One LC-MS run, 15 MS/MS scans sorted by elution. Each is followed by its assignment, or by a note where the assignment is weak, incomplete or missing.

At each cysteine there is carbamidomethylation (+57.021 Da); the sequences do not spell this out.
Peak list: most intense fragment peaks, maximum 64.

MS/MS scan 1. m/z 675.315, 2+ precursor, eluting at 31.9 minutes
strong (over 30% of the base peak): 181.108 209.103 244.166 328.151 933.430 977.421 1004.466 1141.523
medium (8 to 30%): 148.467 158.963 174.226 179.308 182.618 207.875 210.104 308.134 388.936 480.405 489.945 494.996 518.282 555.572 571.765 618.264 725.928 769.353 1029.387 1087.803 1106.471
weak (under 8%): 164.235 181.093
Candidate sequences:
1. HAHAPAPSADEPK with a sodium ion in place of a proton (+21.982 Da); the site is not settled 40%
Marked peaks: {"181.108": "a2+", "209.103": "b2+", "244.166": "y2+", "328.151": "b3-H2O+", "933.430": "y9+", "977.421": "b10+", "1004.466": "y10+", "1106.471": "b11+", "1141.523": "y11+"}

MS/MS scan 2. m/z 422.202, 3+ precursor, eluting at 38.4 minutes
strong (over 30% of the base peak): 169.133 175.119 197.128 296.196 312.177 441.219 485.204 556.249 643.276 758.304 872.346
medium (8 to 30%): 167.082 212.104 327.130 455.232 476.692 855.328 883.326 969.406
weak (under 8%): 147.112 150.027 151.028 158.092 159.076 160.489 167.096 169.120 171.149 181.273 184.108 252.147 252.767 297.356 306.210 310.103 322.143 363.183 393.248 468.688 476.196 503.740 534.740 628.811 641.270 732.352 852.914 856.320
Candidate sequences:
1. PVVPNDSDEHR 99%
Marked peaks: {"158.092": "y1-NH3+", "169.133": "a2+", "175.119": "y1+", "184.108": "internal PN-CO", "197.128": "b2+", "212.104": "internal PN", "296.196": "b3+", "312.177": "y2+", "322.143": "y5++", "327.130": "internal PND", "393.248": "b4+", "441.219": "y3+", "476.196": "y8-H2O++", "476.692": "y8-NH3++", "485.204": "y8++", "534.740": "y9++", "556.249": "y4+", "643.276": "y5+", "758.304": "y6+", "855.328": "y7-NH3+", "872.346": "y7+", "969.406": "y8+"}

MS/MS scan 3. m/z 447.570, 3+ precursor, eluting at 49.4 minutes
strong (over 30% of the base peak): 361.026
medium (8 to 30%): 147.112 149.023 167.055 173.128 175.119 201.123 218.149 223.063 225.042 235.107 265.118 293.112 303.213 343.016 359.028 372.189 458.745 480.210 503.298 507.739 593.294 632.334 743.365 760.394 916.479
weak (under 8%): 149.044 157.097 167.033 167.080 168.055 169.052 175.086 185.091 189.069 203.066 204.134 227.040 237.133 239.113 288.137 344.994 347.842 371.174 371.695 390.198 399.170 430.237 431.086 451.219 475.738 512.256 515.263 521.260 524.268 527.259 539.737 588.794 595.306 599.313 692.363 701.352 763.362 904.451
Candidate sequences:
1. SLVHTYLHGEGK 80%
2. SIVHTYIHGEGK 15%
The I/L forms fit the peaks equally well.
Marked peaks for the leading candidate: {"147.112": "y1+", "173.128": "a2+", "201.123": "b2+", "204.134": "y2+", "347.842": "y9+++", "372.189": "y4-H2O+", "390.198": "y4+", "512.256": "y9-H2O++", "521.260": "y9++", "527.259": "y5+", "588.794": "b11-H2O++", "904.451": "y8+"}

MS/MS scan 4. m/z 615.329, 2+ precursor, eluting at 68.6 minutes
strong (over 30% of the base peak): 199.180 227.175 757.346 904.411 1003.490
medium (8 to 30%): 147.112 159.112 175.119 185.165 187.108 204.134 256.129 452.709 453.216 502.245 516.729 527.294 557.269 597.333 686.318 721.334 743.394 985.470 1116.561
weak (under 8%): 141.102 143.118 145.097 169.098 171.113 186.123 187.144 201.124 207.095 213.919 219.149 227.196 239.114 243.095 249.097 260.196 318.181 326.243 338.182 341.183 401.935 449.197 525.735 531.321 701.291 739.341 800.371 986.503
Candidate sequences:
1. ILVFAEHTN[Deamidated]GK 70%
Marked peaks: {"147.112": "y1+", "186.123": "y2-H2O+", "187.108": "y2-NH3+", "199.180": "a2+", "204.134": "y2+", "227.175": "b2+", "239.114": "internal HT", "318.181": "internal VFA", "326.243": "b3+", "452.709": "y8++", "502.245": "y9++", "557.269": "y5+", "686.318": "y6+", "739.341": "y7-H2O+", "757.346": "y7+", "904.411": "y8+", "985.470": "y9-H2O+", "1003.490": "y9+", "1116.561": "y10+"}

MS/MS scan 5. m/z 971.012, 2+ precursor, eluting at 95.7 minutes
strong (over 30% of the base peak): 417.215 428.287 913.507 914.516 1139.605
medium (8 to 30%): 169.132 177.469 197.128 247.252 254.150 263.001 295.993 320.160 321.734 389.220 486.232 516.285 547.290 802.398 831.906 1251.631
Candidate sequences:
1. PVGYVSAQPEPPYQPAIK 90%
Marked peaks: {"169.132": "a2+", "197.128": "b2+", "254.150": "b3+", "320.160": "internal VGY", "389.220": "a4+", "417.215": "b4+", "428.287": "y4+", "486.232": "internal PPYQ", "516.285": "b5+", "802.398": "b8+", "913.507": "y8+", "914.516": "y8+ M+1", "1139.605": "y10+"}

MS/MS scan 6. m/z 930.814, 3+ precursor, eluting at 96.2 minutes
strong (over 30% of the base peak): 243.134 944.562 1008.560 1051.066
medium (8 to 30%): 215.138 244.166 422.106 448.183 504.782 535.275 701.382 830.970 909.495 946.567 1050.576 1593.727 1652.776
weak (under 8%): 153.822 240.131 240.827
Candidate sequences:
1. EIFANDPNAGTPAAAAAAKPPIPAAM[Oxidation]APK at M+1 50%
2. EIFANDPN[Deamidated]AGTPAAAAAAKPPIPAAM[Oxidation]APK 5%
Deamidation and a 13C precursor both add about 1 Da.
Marked peaks for the leading candidate: {"215.138": "a2+", "243.134": "b2+", "244.166": "y2+", "448.183": "internal FAND", "504.782": "y10++", "909.495": "y20++", "944.562": "y10-CH4SO+", "1008.560": "y10+", "1050.576": "y23++"}

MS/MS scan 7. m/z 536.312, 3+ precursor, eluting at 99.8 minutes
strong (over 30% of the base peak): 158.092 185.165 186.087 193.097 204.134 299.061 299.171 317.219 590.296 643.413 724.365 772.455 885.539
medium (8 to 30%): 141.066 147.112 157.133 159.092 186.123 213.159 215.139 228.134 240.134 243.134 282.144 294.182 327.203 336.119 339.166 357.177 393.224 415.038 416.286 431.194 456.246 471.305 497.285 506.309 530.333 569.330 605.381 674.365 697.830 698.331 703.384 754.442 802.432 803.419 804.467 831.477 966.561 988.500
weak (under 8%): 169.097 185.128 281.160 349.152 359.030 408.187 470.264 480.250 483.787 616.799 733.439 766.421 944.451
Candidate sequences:
1. AAHLLVQAVLPSMQK at M+1 99%
Marked peaks: {"147.112": "y1+", "294.182": "b6-H2O++", "393.224": "b4+", "506.309": "b5+", "590.296": "y5+", "605.381": "b6+", "703.384": "y6+", "733.439": "b7+", "804.467": "b8+", "885.539": "b9-H2O+"}

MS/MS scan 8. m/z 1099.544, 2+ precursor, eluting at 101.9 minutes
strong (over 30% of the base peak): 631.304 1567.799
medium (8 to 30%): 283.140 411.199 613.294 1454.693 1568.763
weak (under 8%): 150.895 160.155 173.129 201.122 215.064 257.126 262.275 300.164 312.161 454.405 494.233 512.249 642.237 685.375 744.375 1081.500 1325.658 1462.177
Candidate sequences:
1. SLVDKPENVEVDEIPGQQTT 60%
Marked peaks: {"173.129": "a2+", "201.122": "b2+", "257.126": "internal QQ", "283.140": "internal PGQ", "411.199": "internal PGQQ", "512.249": "internal PGQQT", "613.294": "y6-H2O+", "631.304": "y6+", "744.375": "y7+", "1325.658": "b12+", "1454.693": "b13+", "1567.799": "b14+"}

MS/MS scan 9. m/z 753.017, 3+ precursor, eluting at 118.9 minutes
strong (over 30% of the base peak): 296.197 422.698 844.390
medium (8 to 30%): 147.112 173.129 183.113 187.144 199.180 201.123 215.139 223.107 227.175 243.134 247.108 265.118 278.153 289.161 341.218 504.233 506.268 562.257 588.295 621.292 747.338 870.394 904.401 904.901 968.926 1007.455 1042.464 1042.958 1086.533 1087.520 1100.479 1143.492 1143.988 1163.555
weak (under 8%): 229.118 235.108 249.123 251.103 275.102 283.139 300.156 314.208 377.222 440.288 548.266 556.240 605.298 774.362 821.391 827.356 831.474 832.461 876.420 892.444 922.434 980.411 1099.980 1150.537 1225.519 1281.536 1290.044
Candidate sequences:
1. LDAASYTEELGVYPGQSADNR at M+1 99%
Marked peaks: {"201.123": "a2+", "229.118": "b2+", "283.139": "internal PGQ", "289.161": "y2+", "300.156": "b3+", "422.698": "y8++", "504.233": "y9++", "562.257": "y5+", "621.292": "b6+", "747.338": "y7+", "827.356": "y8-NH3+", "844.390": "y8+", "980.411": "b9+", "1007.455": "y9+", "1150.537": "b11+", "1163.555": "y11+"}

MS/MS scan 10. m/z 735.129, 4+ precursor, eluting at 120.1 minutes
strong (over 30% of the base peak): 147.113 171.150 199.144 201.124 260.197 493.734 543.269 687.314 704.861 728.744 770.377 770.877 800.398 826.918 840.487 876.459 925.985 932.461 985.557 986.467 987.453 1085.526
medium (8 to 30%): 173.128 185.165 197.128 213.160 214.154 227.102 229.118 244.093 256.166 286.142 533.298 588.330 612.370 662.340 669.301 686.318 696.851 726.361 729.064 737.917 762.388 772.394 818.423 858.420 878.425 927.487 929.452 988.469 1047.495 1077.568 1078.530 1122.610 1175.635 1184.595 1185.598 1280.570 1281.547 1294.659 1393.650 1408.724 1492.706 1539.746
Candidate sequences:
1. CAKPETIEGVVVIMNGDHPLIEASDIK at M+2 99%
Marked peaks: {"147.113": "y1+", "171.150": "internal VV-CO", "185.165": "internal VI-CO", "199.144": "internal VV", "213.160": "internal VI", "227.102": "internal PE", "229.118": "b4++", "256.166": "internal GVV", "260.197": "y2+", "286.142": "internal EGV", "493.734": "b9++", "533.298": "y5+", "543.269": "b10++", "662.340": "y6+", "669.301": "b6-H2O+", "687.314": "b6+", "704.861": "y13++", "770.377": "y14++", "770.877": "y14++ M+1", "800.398": "b7+", "826.918": "y15++", "876.459": "y16++", "925.985": "y17++", "929.452": "b8+", "985.557": "y9+", "986.467": "b9+", "1085.526": "b10+", "1122.610": "y10+", "1175.635": "y22++", "1184.595": "b11+", "1185.598": "b11+ M+1", "1294.659": "y12+", "1408.724": "y13+", "1539.746": "y14+"}

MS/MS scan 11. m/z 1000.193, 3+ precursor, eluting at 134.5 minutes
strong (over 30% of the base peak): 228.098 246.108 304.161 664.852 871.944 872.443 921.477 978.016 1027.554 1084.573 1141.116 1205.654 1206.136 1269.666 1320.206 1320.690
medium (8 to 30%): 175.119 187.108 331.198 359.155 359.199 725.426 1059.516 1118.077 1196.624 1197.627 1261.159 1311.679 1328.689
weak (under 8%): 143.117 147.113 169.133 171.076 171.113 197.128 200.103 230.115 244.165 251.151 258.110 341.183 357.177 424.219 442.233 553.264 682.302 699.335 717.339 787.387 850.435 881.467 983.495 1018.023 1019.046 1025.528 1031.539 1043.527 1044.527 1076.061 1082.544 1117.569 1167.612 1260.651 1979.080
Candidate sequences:
1. TSGLTQELNVLVGLEDIRPTTPLMDER at M+1 99%
Marked peaks: {"143.117": "internal GL-CO", "171.076": "b2-H2O+", "171.113": "internal GL", "175.119": "y1+", "228.098": "b3-H2O+", "230.115": "internal TQ", "246.108": "b3+", "258.110": "internal QE", "304.161": "y2+", "341.183": "b4-H2O+", "357.177": "internal ELN", "359.155": "internal TQE", "442.233": "b5-H2O+", "664.852": "y11++", "699.335": "b7-H2O+", "717.339": "b7+", "871.944": "y15++", "872.443": "y15++ M+1", "921.477": "y16++", "978.016": "y17++", "1019.046": "y18-NH3++", "1025.528": "b10-H2O+", "1027.554": "y18++", "1043.527": "b10+", "1044.527": "b10+ M+1", "1059.516": "y9+", "1076.061": "y19-NH3++", "1084.573": "y19++", "1141.116": "y20++", "1196.624": "y21-H2O++", "1260.651": "y22-H2O++", "1261.159": "y22-NH3++", "1269.666": "y22++", "1311.679": "y11-NH3+", "1320.206": "y23++", "1328.689": "y11+"}

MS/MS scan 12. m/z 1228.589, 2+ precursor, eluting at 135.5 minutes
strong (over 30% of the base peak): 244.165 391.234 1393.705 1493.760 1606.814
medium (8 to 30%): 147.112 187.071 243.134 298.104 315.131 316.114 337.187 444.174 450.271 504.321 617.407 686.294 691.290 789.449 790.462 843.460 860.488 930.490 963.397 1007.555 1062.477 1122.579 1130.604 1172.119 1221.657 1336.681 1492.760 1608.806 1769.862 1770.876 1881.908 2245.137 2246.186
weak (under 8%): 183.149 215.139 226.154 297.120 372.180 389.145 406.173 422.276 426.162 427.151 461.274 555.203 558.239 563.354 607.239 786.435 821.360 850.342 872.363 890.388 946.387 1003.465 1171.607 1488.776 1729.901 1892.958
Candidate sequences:
1. IEEGEQYNVGDVDFAGDLLFPK at M+1 99%
Marked peaks: {"147.112": "y1+", "187.071": "internal EG", "215.139": "a2+", "226.154": "y2-H2O+", "243.134": "b2+", "244.165": "y2+", "297.120": "internal GEQ-H2O", "298.104": "internal EEG-H2O", "315.131": "internal GEQ", "316.114": "internal EEG", "372.180": "b3+", "391.234": "y3+", "406.173": "internal QYN", "444.174": "internal EGEQ", "504.321": "y4+", "558.239": "b5+", "617.407": "y5+", "686.294": "b6+", "789.449": "y7+", "843.460": "y8-NH3+", "860.488": "y8+", "946.387": "b8-NH3+", "963.397": "b8+", "1007.555": "y9+", "1062.477": "b9+", "1122.579": "y10+", "1221.657": "y11+", "1336.681": "y12+", "1393.705": "y13+", "1492.760": "y14+", "1493.760": "y14+ M+1", "1606.814": "y15+", "1769.862": "y16+", "1770.876": "y16+ M+1"}

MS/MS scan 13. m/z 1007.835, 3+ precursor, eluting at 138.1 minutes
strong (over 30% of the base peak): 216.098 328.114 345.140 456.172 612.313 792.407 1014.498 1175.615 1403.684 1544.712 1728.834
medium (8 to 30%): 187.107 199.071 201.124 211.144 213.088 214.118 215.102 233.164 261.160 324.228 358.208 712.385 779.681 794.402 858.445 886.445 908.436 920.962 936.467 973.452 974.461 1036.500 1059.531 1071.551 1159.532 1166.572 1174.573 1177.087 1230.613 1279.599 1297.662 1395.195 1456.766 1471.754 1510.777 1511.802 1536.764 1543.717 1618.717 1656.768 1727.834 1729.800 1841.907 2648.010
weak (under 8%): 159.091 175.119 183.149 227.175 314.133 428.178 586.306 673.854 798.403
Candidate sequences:
1. TNPDDQPILWLALTYDKEDPEFLMR at M+1 70%
2. TNPDDQ[Deamidated]PILWLALTYDKEDPEFLMR 20%
Deamidation and a 13C precursor both add about 1 Da.
Marked peaks for the leading candidate: {"159.091": "W immonium", "175.119": "y1+", "199.071": "b2-NH3+", "216.098": "b2+", "324.228": "internal PIL", "328.114": "internal PDD", "428.178": "b4+", "456.172": "internal PDDQ", "792.407": "y6+", "920.962": "y15++", "1175.615": "y19++", "1279.599": "y10+", "1543.717": "y12+", "1544.712": "y12+ M+1", "1727.834": "y14+", "1728.834": "y14+ M+1"}

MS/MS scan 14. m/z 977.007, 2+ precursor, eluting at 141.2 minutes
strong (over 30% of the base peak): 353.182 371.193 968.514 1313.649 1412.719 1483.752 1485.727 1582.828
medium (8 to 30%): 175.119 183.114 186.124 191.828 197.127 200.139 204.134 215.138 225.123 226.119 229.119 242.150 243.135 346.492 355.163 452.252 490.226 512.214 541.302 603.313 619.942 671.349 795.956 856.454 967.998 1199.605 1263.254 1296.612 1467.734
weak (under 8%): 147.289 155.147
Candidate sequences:
1. ELQVAVNFLNSILGNDGK + a sodium ion in place of a proton (+21.982 Da) (site open) 40%
Marked peaks: {"186.124": "y2-H2O+", "204.134": "y2+", "215.138": "a2+", "225.123": "b2-H2O+", "242.150": "internal LQ", "243.135": "b2+", "353.182": "b3-H2O+", "371.193": "b3+", "452.252": "b4-H2O+", "512.214": "y5+", "541.302": "b5+", "967.998": "p-H2O++", "1199.605": "y11+", "1296.612": "y12-NH3+", "1313.649": "y12+", "1412.719": "y13+", "1483.752": "y14+", "1582.828": "y15+"}

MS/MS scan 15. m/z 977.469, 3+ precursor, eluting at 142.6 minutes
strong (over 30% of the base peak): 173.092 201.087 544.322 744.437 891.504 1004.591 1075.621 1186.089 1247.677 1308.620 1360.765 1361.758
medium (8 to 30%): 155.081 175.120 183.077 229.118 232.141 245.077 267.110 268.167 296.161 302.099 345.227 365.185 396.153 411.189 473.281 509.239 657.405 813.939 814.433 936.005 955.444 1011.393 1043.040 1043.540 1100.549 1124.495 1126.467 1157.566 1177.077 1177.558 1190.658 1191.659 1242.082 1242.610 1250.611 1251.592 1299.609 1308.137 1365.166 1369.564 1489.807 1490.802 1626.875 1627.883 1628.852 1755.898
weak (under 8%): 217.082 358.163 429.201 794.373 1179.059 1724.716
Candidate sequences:
1. EALDEGNDSEIEHELGDALFSLAQLGR at M+2 99%
Marked peaks: {"173.092": "a2+", "175.120": "y1+", "183.077": "b2-H2O+", "201.087": "b2+", "217.082": "internal SE", "229.118": "internal LD", "232.141": "y2+", "245.077": "internal DE", "267.110": "internal EH", "296.161": "b3-H2O+", "302.099": "internal DEG", "345.227": "y3+", "358.163": "internal LDE", "396.153": "internal EHE", "411.189": "b4-H2O+", "429.201": "b4+", "473.281": "y4+", "509.239": "internal EIEH", "544.322": "y5+", "657.405": "y6+", "744.437": "y7+", "813.939": "y15++", "891.504": "y8+", "1004.591": "y9+", "1043.040": "y19++", "1043.540": "y19++ M+1", "1075.621": "y10+", "1100.549": "y20++", "1157.566": "y21++", "1177.077": "y22-H2O++", "1177.558": "y22-NH3++", "1186.089": "y22++", "1190.658": "y11+", "1191.659": "y11+ M+1", "1242.082": "y23-NH3++", "1247.677": "y12+", "1250.611": "y23++", "1299.609": "y24-NH3++", "1308.137": "y24++", "1360.765": "y13+", "1361.758": "y13+ M+1", "1489.807": "y14+", "1490.802": "y14+ M+1", "1626.875": "y15+", "1627.883": "y15+ M+1", "1755.898": "y16+"}

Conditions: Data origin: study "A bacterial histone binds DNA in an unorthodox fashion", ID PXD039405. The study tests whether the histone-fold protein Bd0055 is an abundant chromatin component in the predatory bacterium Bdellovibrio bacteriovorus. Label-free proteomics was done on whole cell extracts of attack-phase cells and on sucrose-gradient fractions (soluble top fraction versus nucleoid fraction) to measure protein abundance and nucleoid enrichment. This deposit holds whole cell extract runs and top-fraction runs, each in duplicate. The sample: organism: Bdellovibrio bacteriovorus; material: cells; extract: whole cell extract; method: Q Exactive, HCD, 120 min gradient. Proteolysis: trypsin. Note that fragmentation was by HCD.